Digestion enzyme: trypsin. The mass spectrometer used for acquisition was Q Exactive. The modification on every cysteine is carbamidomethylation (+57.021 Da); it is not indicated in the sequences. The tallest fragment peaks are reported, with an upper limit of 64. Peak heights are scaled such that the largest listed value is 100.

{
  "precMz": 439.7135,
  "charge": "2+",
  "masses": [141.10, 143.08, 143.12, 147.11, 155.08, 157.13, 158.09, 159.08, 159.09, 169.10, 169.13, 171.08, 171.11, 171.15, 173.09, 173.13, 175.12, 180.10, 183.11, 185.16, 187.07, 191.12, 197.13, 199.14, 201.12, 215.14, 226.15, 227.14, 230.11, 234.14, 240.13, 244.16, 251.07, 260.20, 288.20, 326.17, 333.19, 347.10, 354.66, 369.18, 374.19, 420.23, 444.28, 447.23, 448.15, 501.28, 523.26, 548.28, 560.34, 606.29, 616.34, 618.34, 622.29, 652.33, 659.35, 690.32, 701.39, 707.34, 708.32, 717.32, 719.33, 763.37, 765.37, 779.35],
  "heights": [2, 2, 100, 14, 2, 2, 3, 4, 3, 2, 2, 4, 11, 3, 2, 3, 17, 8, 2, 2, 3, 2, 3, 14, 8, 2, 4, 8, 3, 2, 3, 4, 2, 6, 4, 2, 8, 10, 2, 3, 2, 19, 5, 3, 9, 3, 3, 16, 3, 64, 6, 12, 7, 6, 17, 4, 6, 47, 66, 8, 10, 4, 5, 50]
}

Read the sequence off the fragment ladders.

The precursor sits at m/z 439.7135 with charge 2+, so the neutral mass is 877.412 Da.

Stepping through the y ions from the C-terminus, beginning from water plus a proton (19.018):
y1 147.11: +128.09 = K
y2 333.19: +186.08 = W
y3 447.23: +114.04 = N
y4 548.28: +101.05 = T
y6 779.35: +231.07 = a gap consistent with A + C(+57.02)
Beyond the last y ion, up to the whole peptide (MH+): 99.07 = V

Together the steps give V<231.07>TNWK, with each open stretch written as its mass.

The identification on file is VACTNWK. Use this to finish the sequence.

Gap 231.07 -> AC(+57.02) (231.068)
The whole peptide comes to 877.412 Da, against 877.412 measured.

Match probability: 0.99
Marked peaks:
- 143.12: a2+
- 147.11: y1+
- 159.09: Imm-W
- 171.11: b2+
- 333.19: y2+
- 354.66: y5++
- 447.23: y3+
- 548.28: y4+
- 779.35: y6+